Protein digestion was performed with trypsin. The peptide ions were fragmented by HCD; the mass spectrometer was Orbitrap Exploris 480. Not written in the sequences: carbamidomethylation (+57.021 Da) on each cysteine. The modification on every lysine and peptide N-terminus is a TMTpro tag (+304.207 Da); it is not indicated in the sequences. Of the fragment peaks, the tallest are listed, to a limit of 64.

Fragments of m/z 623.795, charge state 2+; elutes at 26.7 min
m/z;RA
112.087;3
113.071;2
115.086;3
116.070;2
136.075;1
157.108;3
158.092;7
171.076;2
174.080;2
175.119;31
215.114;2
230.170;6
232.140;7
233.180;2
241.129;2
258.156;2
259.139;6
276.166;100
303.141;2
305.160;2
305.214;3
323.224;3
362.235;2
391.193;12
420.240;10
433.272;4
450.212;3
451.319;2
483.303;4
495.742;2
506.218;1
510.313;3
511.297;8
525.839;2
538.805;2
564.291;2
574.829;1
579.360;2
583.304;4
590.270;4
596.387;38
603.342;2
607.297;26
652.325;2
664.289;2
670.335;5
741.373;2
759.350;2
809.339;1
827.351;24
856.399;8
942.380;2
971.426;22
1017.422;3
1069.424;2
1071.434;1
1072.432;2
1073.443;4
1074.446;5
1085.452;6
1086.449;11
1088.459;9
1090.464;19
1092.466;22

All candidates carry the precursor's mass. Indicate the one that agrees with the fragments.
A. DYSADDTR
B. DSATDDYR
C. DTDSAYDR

Select A (DYSADDTR). Per candidate, the matched b and y ions number 12 for A, 3 for B and 3 for C.

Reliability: confident, 99%
Ion assignments:
- 112.09: immonium R-NH3
- 136.08: immonium Y
- 157.11: y1-H2O
- 158.09: y1-NH3
- 175.12: y1
- 258.16: y2-H2O
- 259.14: y2-NH3
- 276.17: y2
- 305.21: tag ion
- 391.19: y3
- 420.24: b1
- 506.22: y4
- 583.30: b2
- 652.33: b3-H2O
- 664.29: y6
- 670.34: b3
- 741.37: b4
- 809.34: y7-H2O
- 827.35: y7
- 856.40: b5
- 971.43: b6